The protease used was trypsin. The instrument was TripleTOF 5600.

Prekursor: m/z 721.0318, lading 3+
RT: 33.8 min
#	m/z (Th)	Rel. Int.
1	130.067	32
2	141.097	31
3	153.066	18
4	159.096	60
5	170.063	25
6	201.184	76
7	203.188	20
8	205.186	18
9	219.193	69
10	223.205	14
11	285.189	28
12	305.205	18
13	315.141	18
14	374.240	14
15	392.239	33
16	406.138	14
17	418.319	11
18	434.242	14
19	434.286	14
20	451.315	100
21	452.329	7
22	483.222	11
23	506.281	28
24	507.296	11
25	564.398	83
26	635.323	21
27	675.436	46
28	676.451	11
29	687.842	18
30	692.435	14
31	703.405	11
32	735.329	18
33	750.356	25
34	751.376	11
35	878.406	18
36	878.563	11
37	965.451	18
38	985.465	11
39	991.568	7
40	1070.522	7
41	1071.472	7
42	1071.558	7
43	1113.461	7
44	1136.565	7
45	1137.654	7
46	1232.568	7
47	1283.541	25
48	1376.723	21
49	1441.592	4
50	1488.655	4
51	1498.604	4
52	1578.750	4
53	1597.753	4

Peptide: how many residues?
13 residues in total.

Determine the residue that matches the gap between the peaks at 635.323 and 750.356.
The difference is 115.033, which corresponds to aspartate (D), residue mass 115.027.

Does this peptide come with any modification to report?
Yes. The peptide carries the following: an iTRAQ 8-plex tag on the N-terminus, oxidation on M7 and an iTRAQ 8-plex tag on K13.

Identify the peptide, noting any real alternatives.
{"(+304.21)-SNEDQSM(+15.99)GNWQIK(+304.21)": "99%"}

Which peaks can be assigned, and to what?
451.315 [y(1)], 564.398 [y(2)], 392.239 [b(1)], 506.281 [b(2)], 635.323 [b(3)], 750.356 [b(4)], 878.406 [b(5)], 965.451 [b(6)], 1283.541 [b(9)], 434.286 [y(1)-NH3], 675.436 [y(3)-NH3], 406.138 [internal SM(+15.99)GN]

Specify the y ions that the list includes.
y1 and y2.